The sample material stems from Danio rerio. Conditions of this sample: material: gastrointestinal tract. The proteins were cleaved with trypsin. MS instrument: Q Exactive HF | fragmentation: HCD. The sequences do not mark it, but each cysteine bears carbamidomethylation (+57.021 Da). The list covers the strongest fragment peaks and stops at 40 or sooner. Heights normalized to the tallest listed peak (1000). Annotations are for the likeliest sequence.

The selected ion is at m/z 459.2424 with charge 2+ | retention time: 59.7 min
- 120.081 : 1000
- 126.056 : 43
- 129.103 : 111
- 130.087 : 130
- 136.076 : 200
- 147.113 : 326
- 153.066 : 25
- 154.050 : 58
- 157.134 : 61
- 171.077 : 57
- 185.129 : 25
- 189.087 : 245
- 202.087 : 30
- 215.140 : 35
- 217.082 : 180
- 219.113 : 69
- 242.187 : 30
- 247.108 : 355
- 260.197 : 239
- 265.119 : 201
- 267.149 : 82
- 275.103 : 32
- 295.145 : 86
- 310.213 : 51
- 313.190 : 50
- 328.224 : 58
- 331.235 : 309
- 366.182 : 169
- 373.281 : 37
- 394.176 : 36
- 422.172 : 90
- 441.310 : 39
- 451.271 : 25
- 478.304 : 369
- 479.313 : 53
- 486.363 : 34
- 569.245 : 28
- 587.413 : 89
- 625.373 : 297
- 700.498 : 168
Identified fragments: 147.11 (y1), 260.20 (y2), 331.24 (y3), 478.30 (y4), 625.37 (y5), 313.19 (y5^2+), 129.10 (y1-H2O), 130.09 (y1-NH3), 242.19 (y2-H2O), 275.10 (b2-H2O), 422.17 (b3-H2O), 569.25 (b4-H2O), 265.12 (a2), 157.13 (int AI-CO), 185.13 (int AI), 219.11 (int FA), 267.15 (int FF-CO), 295.15 (int FF), 366.18 (int FFA), 120.08 (imm. F), 136.08 (imm. Y)
Ranked matches:
- EYFFAIK	0.99
Mods: none | Precursor error: +0.9 ppm | Bonds covered: 5 of 6 | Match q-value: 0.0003 | Protein match: ferroxidase (cp, Q7ZU12) | Protein positions: 24-30 | Measured neutral mass: 916.470 Da